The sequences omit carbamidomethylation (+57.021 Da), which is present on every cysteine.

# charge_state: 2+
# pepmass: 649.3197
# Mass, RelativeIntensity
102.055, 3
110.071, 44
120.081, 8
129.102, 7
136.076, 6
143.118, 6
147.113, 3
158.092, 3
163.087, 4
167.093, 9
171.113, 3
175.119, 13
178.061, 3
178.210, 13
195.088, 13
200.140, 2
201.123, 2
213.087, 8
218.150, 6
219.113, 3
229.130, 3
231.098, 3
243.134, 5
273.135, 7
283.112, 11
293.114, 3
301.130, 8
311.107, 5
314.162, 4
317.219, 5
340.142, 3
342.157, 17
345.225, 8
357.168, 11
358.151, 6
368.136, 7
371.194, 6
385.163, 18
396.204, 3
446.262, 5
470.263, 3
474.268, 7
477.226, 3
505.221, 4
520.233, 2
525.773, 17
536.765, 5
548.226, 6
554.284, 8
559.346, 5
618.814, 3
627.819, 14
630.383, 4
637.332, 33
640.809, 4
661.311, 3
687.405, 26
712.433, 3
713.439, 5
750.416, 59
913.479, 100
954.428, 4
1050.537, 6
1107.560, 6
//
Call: no confident match
Precursor neutral mass: 1296.625 Da

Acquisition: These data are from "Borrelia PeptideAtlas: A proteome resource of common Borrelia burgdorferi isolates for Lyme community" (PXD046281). The sample comes from Borreliella burgdorferi. Conditions of this sample: run type: fraction series; strain: B31-5A4; extract: total proteome, high pH reversed-phase fractionation; fraction: fraction 5.